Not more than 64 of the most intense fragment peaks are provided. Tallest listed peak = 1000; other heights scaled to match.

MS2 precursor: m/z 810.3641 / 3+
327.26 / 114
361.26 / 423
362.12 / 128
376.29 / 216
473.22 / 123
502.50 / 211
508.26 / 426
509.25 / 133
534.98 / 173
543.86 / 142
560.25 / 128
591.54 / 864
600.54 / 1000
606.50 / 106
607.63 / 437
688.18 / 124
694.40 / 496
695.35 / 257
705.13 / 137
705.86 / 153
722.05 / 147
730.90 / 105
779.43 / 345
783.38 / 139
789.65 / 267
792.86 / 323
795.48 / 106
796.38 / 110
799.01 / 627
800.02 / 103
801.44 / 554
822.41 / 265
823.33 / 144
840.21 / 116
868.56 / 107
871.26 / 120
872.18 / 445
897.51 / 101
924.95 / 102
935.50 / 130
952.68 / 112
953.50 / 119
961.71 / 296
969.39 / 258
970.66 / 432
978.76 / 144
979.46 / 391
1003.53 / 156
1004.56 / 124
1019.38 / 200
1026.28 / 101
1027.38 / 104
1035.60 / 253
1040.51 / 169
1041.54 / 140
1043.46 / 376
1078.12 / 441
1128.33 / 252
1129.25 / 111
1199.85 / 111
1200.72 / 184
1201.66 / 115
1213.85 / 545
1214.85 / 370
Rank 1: [Acetyl]-SSQQSQIADNQC[Carbamidomethyl]AFQWFWR
Probability: 99%
Modifications: acetylation on the N-terminus and carbamidomethylation on C12
Mass error: +2.1 ppm
Bond coverage: 14 of 18
Protein: WWE domain-containing protein (PAPYR_11311, A0ABQ8U887)
Position in protein: 2-20
Species: Paratrimastix pyriformis
Residues whose order the peaks leave open: S1-Q3, D9-Q11
Marked peaks:
y2: 361.26
y3: 508.26
y4: 694.40
y5: 822.41
y6: 969.39
y7: 1040.51
y8: 1200.72
y11++: 779.43
y13++: 871.26
y14++: 935.50
y16++: 1043.46
b4: 473.22
b5: 560.25
b6: 688.18
b7: 801.44
b13++: 730.90
b15++: 868.56
b16++: 961.71
b18++: 1128.33
b7-H2O: 783.38
b11-H2O++: 606.50
b14-H2O++: 795.48
y10++ or b13-H2O++: 722.05
y2 M+1: 362.12
y3 M+1: 509.25
y5 M+1: 823.33
y7 M+1: 1041.54
y8 M+1: 1201.66

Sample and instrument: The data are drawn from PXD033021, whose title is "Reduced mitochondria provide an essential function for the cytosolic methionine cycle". Source species: Paratrimastix pyriformis. The sample: material: cells; tmt channels: differential centrifugation subcellular fractions (LOPIT). Proteins were cut into peptides with trypsin. Instrument used: Orbitrap Fusion. Fragmentation used: CID. Fragment m/z values are accurate only to about 0.5.